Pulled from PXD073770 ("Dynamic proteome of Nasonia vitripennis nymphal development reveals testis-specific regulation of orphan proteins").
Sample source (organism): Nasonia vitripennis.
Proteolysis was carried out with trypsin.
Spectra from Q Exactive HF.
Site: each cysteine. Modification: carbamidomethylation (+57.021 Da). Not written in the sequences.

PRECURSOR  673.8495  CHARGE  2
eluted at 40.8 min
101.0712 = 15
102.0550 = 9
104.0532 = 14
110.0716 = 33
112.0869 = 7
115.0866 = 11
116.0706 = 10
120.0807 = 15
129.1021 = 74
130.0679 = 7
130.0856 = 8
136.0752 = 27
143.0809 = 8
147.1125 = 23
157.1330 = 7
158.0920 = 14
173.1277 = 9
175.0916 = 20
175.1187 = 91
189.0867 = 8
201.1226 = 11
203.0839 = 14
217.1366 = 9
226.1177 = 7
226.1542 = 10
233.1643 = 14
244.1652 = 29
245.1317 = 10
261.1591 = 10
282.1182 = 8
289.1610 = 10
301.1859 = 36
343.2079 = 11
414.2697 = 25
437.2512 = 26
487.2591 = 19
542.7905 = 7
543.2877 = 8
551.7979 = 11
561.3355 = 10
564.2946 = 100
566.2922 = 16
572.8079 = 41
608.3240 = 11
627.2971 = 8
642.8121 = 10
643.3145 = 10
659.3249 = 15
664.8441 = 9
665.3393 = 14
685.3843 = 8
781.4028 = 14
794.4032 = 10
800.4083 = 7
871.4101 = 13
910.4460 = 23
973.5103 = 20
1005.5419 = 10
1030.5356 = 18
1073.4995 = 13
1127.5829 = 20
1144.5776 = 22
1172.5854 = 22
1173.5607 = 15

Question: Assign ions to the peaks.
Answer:
102.0550 E immonium
104.0532 M immonium
112.0869 R-NH3 immonium
136.0752 Y immonium
158.0920 y1-NH3+
175.0916 a2+
175.1187 y1+
203.0839 b2+
437.2512 y3+
564.2946 y9-NH3++
566.2922 y4+
572.8079 y9++
608.3240 y10++
664.8441 p-H2O++
665.3393 p-NH3++
781.4028 b7+
794.4032 y6+
910.4460 b8+
1030.5356 y8-NH3+
1073.4995 b9+
1127.5829 y9-NH3+
1144.5776 a10+
1172.5854 b10+

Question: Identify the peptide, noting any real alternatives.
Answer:
* MAPPRVEEYVR (confident, 99%)